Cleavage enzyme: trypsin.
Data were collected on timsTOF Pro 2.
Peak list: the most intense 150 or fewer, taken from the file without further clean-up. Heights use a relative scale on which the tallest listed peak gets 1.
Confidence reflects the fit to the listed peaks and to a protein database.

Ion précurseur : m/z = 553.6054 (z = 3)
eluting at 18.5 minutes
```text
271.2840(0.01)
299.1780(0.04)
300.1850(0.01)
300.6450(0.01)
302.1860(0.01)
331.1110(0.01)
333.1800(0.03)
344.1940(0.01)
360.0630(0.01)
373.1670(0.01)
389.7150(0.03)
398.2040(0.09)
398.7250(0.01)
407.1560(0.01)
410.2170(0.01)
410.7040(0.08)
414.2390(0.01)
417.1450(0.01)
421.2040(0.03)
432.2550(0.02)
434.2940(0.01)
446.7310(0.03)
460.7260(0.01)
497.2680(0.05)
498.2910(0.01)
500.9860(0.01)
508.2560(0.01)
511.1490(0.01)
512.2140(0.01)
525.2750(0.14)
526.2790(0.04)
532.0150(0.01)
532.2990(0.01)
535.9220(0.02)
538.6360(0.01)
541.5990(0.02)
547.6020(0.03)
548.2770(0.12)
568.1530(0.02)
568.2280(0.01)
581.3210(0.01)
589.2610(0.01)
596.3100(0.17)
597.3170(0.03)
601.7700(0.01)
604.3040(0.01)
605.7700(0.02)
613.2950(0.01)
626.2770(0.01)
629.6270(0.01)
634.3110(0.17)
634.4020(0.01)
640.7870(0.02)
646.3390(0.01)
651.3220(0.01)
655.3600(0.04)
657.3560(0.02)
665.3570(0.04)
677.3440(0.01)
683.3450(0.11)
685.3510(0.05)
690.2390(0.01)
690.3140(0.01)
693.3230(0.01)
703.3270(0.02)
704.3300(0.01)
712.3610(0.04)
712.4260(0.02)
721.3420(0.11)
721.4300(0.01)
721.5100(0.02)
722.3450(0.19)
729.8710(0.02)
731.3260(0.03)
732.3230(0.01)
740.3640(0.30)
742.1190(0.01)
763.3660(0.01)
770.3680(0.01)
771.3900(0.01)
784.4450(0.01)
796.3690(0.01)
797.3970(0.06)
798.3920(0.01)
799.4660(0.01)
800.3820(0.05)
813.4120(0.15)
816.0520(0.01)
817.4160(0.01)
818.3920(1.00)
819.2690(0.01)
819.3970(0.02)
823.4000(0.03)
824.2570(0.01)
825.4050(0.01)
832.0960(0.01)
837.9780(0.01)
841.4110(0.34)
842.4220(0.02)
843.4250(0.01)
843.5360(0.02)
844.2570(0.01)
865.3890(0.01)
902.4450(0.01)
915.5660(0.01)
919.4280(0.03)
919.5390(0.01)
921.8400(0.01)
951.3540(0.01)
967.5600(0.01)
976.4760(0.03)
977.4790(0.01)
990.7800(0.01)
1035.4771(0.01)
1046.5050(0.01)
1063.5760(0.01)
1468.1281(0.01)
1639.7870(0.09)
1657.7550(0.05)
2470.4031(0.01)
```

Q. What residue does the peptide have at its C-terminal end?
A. Arginine, symbol R.

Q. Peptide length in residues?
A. 17 residues in total.

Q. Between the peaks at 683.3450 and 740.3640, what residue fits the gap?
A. gap=57.0190; residue=glycine (G); residue mass=57.0215

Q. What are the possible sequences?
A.
- RAAPEASGTPSSDAVSR (prob. 0.99)

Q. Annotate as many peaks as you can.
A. y8 (818.3920) | b9 (841.4110) | b8 (740.3640) | b8-H2O (722.3450) | y6 (634.3110) | b6 (596.3100) | a9 (813.4120) | b5 (525.2750) | y7 (721.3420) | b7 (683.3450) | y8-H2O (800.3820) | b3 (299.1780) | b5 isotope (526.2790) | y10 (976.4760) | b6 isotope (597.3170) | b9-H2O (823.4000) | b9(2+) (421.2040) | p-H2O(3+) (547.6020) | y9 (919.4280) | y8 isotope (819.3970) | y4 (432.2550) | b9 isotope (842.4220) | y7-H2O (703.3270) | b13-NH3(2+) (605.7700) | b14-H2O(2+) (640.7870) | y10 isotope (977.4790) | y3-NH3 (344.1940) | y7-H2O isotope (704.3300) | b5-NH3 (508.2560) | b9 2nd isotope (843.4250) | int(TPSS) (373.1670) | b10-H2O(2+) (460.7260) | y4-H2O (414.2390)